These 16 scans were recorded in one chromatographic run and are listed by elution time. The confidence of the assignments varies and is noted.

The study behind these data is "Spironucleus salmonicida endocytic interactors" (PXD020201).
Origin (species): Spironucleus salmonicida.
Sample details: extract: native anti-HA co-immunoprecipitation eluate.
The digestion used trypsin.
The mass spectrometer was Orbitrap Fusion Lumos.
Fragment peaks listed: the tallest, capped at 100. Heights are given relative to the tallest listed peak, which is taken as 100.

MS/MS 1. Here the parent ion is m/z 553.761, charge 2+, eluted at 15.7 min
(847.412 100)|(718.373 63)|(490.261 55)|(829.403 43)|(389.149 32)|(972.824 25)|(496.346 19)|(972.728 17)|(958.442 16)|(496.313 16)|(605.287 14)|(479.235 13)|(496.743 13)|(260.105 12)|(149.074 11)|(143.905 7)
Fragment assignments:
- y8, 847.412
- y7, 718.373
- y5, 490.261
- y8-H2O, 829.403
- b3, 389.149
- y9-NH3, 958.442
- y6, 605.287
- y9-H2O^2+, 479.235
- b2, 260.105
Interpretation: MQELDGTANK
Assignment confidence: 90%
Lower-ranked matches: none found
PTMs: none
Cleavages seen: 4 of 9

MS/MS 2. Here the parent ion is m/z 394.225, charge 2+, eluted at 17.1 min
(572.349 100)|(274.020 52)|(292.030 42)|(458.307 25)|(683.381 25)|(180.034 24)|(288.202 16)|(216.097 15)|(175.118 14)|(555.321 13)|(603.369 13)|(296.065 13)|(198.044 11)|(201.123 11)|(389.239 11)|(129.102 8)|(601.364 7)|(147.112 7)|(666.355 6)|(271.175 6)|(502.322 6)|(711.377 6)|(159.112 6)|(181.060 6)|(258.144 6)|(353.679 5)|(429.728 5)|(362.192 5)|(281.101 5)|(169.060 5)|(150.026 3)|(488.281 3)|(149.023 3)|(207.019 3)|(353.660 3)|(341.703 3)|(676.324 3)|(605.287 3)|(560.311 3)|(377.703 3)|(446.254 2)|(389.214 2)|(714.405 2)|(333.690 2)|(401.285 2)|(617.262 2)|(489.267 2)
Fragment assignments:
- y5, 572.349
- y4, 458.307
- y6-NH3, 683.381
- y2, 288.202
- b2, 216.097
- y1, 175.118
- y5-NH3, 555.321
- y2-NH3, 271.175
- y3, 401.285
Interpretation: SQNGILR
Assignment confidence: 99%
Lower-ranked matches: none found
PTMs: none
Cleavages seen: 5 of 6

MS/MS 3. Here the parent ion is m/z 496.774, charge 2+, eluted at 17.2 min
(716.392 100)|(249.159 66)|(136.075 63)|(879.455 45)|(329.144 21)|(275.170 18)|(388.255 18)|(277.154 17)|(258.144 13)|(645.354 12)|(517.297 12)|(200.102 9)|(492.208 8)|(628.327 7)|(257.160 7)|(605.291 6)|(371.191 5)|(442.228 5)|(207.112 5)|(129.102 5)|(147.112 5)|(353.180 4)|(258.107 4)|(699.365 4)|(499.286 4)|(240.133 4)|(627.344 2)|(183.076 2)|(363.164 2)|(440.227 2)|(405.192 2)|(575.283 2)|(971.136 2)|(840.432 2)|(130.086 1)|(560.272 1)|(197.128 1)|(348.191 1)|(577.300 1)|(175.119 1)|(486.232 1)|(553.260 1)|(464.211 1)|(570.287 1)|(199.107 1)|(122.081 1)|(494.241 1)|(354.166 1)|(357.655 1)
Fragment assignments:
- y6, 716.392
- a2, 249.159
- Y immonium, 136.075
- y7, 879.455
- int. AQE, 329.144
- y2, 275.170
- y3, 388.255
- b2, 277.154
- y2-NH3, 258.144
- y5, 645.354
- y4, 517.297
- int. AQ, 200.102
- int. YAQE, 492.208
- y5-NH3, 628.327
- y2-H2O, 257.160
- b5, 605.291
- int. QEI, 371.191
- int. AQEI, 442.228
- y1-H2O, 129.102
- y1, 147.112
- int. QEI-H2O, 353.180
- int. QE, 258.107
- y6-NH3, 699.365
- y4-H2O, 499.286
- y5-H2O, 627.344
- int. YAQ, 363.164
- y7^2+, 440.227
- y1-NH3, 130.086
- b3, 348.191
- a5, 577.300
Interpretation: IYAQEIQK
Assignment confidence: 99%
Lower-ranked matches: none found
PTMs: none
Cleavages seen: 7 of 7

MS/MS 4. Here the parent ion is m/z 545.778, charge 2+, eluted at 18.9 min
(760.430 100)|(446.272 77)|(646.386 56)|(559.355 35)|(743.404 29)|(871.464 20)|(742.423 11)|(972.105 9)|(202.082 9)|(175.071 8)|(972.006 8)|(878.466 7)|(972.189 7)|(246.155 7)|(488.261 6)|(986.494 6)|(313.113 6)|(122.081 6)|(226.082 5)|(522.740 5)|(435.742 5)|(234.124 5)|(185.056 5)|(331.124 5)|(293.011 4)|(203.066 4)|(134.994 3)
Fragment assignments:
- y7, 760.430
- y4, 446.272
- y6, 646.386
- y5, 559.355
- y7-NH3, 743.404
- y8-NH3, 871.464
- y7-H2O, 742.423
- int. NS, 202.082
- a2, 175.071
- y2, 246.155
- y9^2+, 488.261
- b3-H2O, 313.113
- y8-H2O^2+, 435.742
- b2-H2O, 185.056
- b3, 331.124
- b2, 203.066
Interpretation: DSQNSISLAR
Assignment confidence: 99%
Lower-ranked matches: none found
PTMs: none
Cleavages seen: 7 of 9

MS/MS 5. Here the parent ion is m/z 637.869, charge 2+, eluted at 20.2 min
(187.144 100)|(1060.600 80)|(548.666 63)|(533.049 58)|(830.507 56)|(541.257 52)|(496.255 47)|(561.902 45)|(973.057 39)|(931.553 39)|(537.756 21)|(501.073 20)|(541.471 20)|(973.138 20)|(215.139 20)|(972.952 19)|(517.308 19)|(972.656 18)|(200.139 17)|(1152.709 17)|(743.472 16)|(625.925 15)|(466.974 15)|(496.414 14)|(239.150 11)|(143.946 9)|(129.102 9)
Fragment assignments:
- a2, 187.144
- y9, 1060.600
- y7, 830.507
- y8, 931.553
- b2, 215.139
- y4, 517.308
- y6, 743.472
- y1-H2O, 129.102
Interpretation: TLETSLINQKK
Assignment confidence: 99%
Lower-ranked matches: none found
PTMs: none
Cleavages seen: 5 of 10

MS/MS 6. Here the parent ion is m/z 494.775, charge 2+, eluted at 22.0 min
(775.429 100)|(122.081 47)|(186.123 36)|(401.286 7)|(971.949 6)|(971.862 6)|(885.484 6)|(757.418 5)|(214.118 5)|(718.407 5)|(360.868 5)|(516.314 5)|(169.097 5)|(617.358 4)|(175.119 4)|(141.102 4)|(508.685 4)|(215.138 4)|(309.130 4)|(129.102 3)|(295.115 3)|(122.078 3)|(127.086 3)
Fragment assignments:
- y7, 775.429
- a2, 186.123
- y3, 401.286
- y7-H2O, 757.418
- b2, 214.118
- y6, 718.407
- y4, 516.314
- y5, 617.358
- y1, 175.119
Interpretation: NVGTTDILR
Assignment confidence: 99%
Lower-ranked matches: none found
PTMs: none
Cleavages seen: 6 of 8

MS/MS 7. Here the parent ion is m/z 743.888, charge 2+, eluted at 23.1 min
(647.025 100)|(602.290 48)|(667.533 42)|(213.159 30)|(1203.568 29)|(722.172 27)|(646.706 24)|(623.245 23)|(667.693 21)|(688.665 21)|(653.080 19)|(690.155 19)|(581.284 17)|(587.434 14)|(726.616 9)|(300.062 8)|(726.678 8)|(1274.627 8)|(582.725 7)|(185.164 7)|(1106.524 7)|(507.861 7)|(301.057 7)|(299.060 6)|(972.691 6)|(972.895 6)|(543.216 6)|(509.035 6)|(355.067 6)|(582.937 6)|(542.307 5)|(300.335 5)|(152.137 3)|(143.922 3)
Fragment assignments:
- y11^2+, 602.290
- b2, 213.159
- y11, 1203.568
- y12, 1274.627
- a2, 185.164
- y10, 1106.524
Interpretation: VLAPNNMQSLTGNK
Assignment confidence: 60%
Lower-ranked matches: none of these (prob. 40%)

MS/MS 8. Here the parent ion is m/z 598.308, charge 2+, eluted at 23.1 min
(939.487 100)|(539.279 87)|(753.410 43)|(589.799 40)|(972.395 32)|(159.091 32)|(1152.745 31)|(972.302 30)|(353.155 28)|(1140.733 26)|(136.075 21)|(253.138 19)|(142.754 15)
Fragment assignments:
- y7, 939.487
- y4, 539.279
- y6, 753.410
- p-NH3^2+, 589.799
- W immonium, 159.091
- Y immonium, 136.075
Interpretation: QQWTITYQK
Assignment confidence: 90%
Lower-ranked matches: none found
PTMs: none
Cleavages seen: 3 of 8

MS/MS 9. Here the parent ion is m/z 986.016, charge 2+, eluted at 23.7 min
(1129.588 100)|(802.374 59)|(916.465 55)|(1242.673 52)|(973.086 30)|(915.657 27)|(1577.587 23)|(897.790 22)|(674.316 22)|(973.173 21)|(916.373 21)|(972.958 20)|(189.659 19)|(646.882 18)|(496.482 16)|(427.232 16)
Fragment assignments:
- y9, 1129.588
- y6, 802.374
- y10, 1242.673
- y5, 674.316
Interpretation: GQISSQQITLIQQENQR
Assignment confidence: 90%
Lower-ranked matches: none found
PTMs: none
Cleavages seen: 4 of 16

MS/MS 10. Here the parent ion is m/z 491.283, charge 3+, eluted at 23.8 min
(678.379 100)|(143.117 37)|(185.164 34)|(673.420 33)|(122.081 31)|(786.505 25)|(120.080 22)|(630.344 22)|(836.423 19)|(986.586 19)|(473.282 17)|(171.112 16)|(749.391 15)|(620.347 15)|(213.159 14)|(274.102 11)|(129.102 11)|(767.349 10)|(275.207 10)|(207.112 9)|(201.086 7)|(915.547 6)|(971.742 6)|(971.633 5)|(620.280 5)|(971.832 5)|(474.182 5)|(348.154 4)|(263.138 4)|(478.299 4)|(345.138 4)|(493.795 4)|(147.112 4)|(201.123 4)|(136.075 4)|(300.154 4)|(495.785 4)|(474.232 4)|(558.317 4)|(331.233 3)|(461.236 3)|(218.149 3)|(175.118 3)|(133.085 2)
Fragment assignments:
- a2, 185.164
- y6, 673.420
- y7, 786.505
- y12^2+, 630.344
- y9, 986.586
- b2, 213.159
- int. SGE, 274.102
- y1-H2O, 129.102
- y2, 275.207
- y8, 915.547
- int. SGEA, 345.138
- y9^2+, 493.795
- y1, 147.112
- int. EIG, 300.154
- y10^2+, 558.317
Interpretation: IVSGEAEIGEIVKK
Assignment confidence: 99%
Lower-ranked matches: none found
PTMs: none
Cleavages seen: 8 of 13

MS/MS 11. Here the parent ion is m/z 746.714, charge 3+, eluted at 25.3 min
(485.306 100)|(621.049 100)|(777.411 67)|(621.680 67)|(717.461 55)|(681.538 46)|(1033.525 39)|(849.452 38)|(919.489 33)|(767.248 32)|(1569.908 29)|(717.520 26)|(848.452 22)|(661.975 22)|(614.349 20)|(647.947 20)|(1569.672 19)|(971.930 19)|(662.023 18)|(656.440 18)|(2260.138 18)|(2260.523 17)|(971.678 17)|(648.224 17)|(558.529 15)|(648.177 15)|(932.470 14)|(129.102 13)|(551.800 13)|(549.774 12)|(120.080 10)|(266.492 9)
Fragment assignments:
- y4, 485.306
- y6, 777.411
- b9, 1033.525
- y8, 919.489
- y7, 848.452
- y5, 614.349
- b8, 932.470
- y1-H2O, 129.102
- F immonium, 120.080
Interpretation: VAKIEEDFTTANAAYEPLQK
Assignment confidence: 90%
Lower-ranked matches: none found
PTMs: none
Cleavages seen: 7 of 19

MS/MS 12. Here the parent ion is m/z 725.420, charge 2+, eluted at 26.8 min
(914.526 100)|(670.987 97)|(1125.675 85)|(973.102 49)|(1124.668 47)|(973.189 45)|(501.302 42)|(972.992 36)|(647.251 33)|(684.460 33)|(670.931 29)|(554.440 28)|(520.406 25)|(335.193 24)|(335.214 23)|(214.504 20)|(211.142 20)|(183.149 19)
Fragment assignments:
- y10, 914.526
- y12, 1124.668
- y5, 501.302
Interpretation: EPVPISAAAIGPVTK
Assignment confidence: 60%
Lower-ranked matches: none of these (prob. 40%)

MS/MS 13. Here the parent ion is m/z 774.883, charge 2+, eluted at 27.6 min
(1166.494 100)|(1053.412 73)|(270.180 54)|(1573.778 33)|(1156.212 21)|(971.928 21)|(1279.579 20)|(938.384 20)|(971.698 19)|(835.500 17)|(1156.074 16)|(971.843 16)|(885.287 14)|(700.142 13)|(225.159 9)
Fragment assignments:
- y10, 1166.494
- y9, 1053.412
- b3, 270.180
- y11, 1279.579
- y8, 938.384
Interpretation: GVLLLDDDMQQSSK
Assignment confidence: 90%
Lower-ranked matches: none found
PTMs: none
Cleavages seen: 4 of 13

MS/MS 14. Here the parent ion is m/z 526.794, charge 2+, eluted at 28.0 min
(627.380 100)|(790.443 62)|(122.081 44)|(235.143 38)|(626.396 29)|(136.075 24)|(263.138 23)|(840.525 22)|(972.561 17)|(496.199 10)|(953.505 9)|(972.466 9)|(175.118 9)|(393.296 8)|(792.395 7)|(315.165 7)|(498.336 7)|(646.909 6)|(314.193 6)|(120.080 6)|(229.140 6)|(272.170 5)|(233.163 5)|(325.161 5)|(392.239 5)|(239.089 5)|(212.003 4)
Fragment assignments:
- y5, 627.380
- y6, 790.443
- a2, 235.143
- Y immonium, 136.075
- b2, 263.138
- y7, 953.505
- y1, 175.118
- y5^2+, 314.193
Interpretation: VYYPLLER
Assignment confidence: 98%
Lower-ranked matches: none found
PTMs: none
Cleavages seen: 4 of 7

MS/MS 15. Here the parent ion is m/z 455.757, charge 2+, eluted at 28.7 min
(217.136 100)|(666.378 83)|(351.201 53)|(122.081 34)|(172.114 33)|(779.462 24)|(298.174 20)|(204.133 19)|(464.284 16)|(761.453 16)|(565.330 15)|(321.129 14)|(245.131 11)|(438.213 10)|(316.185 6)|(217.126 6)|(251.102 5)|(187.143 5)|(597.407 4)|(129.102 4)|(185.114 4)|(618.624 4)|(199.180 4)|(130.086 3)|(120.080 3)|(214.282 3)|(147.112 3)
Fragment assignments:
- a2, 217.136
- y6, 666.378
- y3, 351.201
- y7, 779.462
- int. LTT-H2O, 298.174
- y2, 204.133
- y4, 464.284
- y7-H2O, 761.453
- y5, 565.330
- b2, 245.131
- int. LTT, 316.185
- y1-H2O, 129.102
- y1-NH3, 130.086
- F immonium, 120.080
- y1, 147.112
Interpretation: MLTTLFGK
Assignment confidence: 99%
Lower-ranked matches: none found
PTMs: none
Cleavages seen: 7 of 7

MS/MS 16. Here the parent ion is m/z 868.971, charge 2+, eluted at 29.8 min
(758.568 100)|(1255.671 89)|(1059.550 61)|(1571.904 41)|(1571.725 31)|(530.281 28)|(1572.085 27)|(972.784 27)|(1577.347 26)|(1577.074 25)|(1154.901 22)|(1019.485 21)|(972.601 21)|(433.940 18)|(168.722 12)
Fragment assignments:
- y12, 1255.671
- y10, 1059.550
- y10^2+, 530.281
Interpretation: GDLPVPVPANYTPIAGR
Assignment confidence: 60%
Lower-ranked matches: none of these (prob. 40%)